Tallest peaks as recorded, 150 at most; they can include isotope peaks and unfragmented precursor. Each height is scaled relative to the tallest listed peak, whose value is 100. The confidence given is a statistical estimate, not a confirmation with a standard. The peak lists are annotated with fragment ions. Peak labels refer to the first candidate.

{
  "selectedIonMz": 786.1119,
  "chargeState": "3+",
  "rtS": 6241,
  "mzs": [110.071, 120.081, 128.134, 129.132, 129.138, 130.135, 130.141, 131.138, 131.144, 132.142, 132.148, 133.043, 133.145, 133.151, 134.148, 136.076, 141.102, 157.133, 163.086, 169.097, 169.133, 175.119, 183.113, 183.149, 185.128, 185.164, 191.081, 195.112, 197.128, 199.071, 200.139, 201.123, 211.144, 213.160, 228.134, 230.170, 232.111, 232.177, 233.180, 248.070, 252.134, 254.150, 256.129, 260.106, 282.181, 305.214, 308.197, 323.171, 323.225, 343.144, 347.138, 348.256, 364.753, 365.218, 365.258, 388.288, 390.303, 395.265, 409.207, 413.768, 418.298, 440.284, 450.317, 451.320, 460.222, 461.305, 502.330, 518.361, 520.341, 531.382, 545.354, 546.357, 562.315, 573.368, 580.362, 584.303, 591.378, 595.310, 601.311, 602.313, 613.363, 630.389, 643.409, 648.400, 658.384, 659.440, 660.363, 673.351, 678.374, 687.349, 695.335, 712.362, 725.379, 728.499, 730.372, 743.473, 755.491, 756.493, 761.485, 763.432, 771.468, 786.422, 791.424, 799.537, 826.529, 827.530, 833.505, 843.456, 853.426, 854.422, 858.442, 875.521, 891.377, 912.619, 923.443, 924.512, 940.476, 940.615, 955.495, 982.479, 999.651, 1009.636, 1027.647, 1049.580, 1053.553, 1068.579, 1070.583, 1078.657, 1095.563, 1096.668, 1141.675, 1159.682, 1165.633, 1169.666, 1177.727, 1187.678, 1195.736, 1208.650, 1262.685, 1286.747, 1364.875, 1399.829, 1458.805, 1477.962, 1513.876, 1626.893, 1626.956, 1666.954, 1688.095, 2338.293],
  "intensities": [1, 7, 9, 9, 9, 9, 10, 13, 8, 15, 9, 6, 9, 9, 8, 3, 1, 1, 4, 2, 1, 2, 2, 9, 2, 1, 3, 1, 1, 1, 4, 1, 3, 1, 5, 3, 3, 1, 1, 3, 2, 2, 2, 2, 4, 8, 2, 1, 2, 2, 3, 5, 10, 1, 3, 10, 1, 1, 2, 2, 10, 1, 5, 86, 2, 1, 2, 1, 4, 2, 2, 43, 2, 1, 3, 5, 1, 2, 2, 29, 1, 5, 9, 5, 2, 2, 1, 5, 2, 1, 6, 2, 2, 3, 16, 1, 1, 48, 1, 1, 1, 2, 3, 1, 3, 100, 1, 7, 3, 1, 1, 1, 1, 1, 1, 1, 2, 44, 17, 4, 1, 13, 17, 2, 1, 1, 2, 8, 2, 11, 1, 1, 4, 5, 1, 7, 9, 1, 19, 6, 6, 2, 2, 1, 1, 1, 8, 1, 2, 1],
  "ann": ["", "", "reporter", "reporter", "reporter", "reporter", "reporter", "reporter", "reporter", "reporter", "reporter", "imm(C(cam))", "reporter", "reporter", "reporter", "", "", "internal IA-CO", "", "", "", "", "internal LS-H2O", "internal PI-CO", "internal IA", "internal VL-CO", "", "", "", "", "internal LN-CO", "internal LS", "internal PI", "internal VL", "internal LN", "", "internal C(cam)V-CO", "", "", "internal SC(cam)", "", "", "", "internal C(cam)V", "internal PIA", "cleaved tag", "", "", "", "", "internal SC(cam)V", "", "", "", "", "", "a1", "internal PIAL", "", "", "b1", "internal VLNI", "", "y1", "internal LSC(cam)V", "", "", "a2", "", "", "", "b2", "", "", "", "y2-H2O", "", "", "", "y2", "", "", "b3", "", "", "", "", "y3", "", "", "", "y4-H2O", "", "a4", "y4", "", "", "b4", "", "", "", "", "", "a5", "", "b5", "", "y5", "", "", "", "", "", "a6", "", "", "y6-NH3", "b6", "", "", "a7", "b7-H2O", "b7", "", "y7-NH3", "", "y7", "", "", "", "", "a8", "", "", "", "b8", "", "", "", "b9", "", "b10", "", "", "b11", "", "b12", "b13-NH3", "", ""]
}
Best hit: (tmtpro)-LQPIALSC(cam)VLNIGAC(triox)K(tmtpro)
Certainty: highly likely
Formula: C90[13C]14H180N22[15N]4O30S2 | Calculated monoisotopic mass: 2355.3151 Da | Mass error: -0.5 ppm | Matched intensity: 72% | Cleavages seen: 15 of 15 | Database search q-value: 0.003 | Observed mass: 2355.314 Da | Stretches of unproven order: none

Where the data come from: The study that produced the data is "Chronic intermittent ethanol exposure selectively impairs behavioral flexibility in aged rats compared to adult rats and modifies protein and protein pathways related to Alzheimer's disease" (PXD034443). The sample comes from Rattus norvegicus. The sample: material: hippocampus; time: aged (70 weeks old at start); tmt mix: ethanol gavage and water gavage rats; fraction: 20. Digested with trypsin. Note that the instrument was Q Exactive HF.